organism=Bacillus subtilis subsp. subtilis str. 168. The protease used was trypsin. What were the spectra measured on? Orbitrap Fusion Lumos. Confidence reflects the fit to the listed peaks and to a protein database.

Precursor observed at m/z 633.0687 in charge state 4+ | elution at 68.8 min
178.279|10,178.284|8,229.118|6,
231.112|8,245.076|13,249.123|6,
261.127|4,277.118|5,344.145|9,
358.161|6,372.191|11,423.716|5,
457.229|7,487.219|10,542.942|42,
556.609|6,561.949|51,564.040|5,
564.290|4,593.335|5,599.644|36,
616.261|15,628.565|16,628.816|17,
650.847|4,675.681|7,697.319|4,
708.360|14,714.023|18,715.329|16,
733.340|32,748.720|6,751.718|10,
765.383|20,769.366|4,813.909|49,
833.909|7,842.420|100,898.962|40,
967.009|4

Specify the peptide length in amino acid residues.
21 residues long.

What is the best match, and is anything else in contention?
EFLDEVLGPNDDITRFEYTKK - 99%

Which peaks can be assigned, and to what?
internal-LD at 229.118, internal-DE at 245.076, a2 at 249.123, b2 at 277.118, internal-DEV at 344.145, internal-LDE at 358.161, b3-18 at 372.191, internal-LDEV at 457.229, b4-18 at 487.219, y13(3+) at 542.942, y14(3+) at 561.949, y19(4+) at 564.040, y19(4+) isotope at 564.290, y9(2+) at 593.335, y15(3+) at 599.644, b5-18 at 616.261, prec-18(4+) at 628.565, prec-17(4+) at 628.816, y10(2+) at 650.847, y17(3+) at 675.681, y11(2+) at 708.360, y18(3+) at 714.023, b6-18 at 715.329, b6 at 733.340, y19(3+) at 751.718, y12(2+) at 765.383, y13(2+) at 813.909, y14-17(2+) at 833.909, y14(2+) at 842.420, y15(2+) at 898.962